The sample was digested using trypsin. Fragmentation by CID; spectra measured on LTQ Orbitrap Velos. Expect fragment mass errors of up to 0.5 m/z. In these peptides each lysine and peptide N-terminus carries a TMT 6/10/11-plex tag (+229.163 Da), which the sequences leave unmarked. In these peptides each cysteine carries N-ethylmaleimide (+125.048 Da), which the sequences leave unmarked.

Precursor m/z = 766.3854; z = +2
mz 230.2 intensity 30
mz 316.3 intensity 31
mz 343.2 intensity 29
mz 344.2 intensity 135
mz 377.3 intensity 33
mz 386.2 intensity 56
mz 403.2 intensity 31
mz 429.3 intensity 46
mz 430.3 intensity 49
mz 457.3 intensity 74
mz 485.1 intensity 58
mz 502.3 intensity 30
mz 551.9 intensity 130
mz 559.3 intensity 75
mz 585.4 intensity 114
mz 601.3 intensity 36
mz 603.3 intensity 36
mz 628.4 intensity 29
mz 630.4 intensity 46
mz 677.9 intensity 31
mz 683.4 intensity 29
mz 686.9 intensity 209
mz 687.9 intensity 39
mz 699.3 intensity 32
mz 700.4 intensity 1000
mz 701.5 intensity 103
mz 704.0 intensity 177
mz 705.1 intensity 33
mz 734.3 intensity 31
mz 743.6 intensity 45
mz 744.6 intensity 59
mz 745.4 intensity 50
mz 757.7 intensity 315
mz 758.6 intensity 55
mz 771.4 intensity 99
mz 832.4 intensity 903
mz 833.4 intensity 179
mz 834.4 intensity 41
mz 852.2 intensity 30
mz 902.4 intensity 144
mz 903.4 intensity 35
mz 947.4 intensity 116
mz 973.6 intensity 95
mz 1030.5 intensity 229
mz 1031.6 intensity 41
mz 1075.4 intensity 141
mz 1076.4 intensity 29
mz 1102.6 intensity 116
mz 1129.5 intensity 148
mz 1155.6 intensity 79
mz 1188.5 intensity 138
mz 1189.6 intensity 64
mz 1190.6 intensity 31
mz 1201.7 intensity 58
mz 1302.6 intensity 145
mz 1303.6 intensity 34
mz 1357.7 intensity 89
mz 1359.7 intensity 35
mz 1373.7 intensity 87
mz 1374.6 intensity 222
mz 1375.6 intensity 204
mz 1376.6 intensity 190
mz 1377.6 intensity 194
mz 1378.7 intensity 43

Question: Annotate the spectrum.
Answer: y2 +CR 403.2, y3 +V 502.3, y4 +Q 630.4, y6 +AM 832.4, y7 +D 947.4, y8 +Q 1075.4, y9 +L 1188.5, b1 +N 344.2, b2 +L 457.3, b3 +Q 585.4, b4 +D 700.4, b5 +A 771.4, b6 +M 902.4, b7 +Q 1030.5, b8 +V 1129.5, b9 +C 1357.7, y2-NH3 386.2, y3-NH3 485.1, b4-NH3 683.4, a1 316.3, a2 429.3, precursor-H2O^2 757.7, b4 isotope 701.5, y6 isotope 833.4, b6 isotope 903.4, b7 isotope 1031.6, y8 isotope 1076.4, y9 isotope 1189.6

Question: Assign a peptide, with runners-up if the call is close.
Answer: NLQDAMQVCR (confident, 99%)

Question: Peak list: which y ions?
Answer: y2, y3, y4, y6, y7, y8 and y9.

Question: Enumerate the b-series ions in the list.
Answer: b1, b2, b3, b4, b5, b6, b7, b8 and b9.

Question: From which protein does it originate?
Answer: T-complex protein 1 subunit gamma (Cct3, P80318), residues 390 to 399.

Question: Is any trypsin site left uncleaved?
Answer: The peptide contains none.